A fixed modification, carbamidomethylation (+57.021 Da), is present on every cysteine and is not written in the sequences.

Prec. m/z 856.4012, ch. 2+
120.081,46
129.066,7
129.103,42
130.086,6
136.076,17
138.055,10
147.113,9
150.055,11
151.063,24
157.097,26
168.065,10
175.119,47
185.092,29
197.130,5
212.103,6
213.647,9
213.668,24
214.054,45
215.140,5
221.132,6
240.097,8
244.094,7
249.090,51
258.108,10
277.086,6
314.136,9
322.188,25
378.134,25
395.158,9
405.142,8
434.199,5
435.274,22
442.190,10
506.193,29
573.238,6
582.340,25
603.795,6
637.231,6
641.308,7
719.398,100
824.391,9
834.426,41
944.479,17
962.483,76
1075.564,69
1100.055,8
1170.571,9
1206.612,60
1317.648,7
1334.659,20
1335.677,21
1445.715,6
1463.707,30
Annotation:
719.40	y(5)+
962.48	y(7)+
1075.56	y(8)+
1206.61	y(9)+
249.09	b(2)+
175.12	y(1)+
120.08	imm(F)
834.43	y(6)+
1463.71	y(11)+
185.09	b(2)-CH4SO+
506.19	b(4)+
378.13	b(3)+
582.34	y(4)+
322.19	y(2)+
435.27	y(3)+
1334.66	y(10)+
944.48	y(7)-H2O+
258.11	internal EQ
442.19	b(4)-CH4SO+
314.14	b(3)-CH4SO+
405.14	internal M[Oxidation]EQ
240.10	internal EQ-H2O
1317.65	y(10)-NH3+
244.09	internal QD
1445.72	y(11)-H2O+
277.09	internal M[Oxidation]E
573.24	b(5)-CH4SO+
637.23	b(5)+
Ranking: {"TM[Oxidation]EQMIQDHFLFR": "99%"}
Theoretical neutral mass: 1710.7858 Da
Bonds covered: 11 of 12
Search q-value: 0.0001
Taxon: Dreissena polymorpha
Measured neutral mass: 1710.788 Da
Order not shown by the fragments: T1-M2

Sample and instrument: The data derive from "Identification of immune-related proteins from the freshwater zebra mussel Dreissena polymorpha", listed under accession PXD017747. The sample derives from Dreissena polymorpha. Digest: trypsin. These spectra were measured on Q Exactive HF.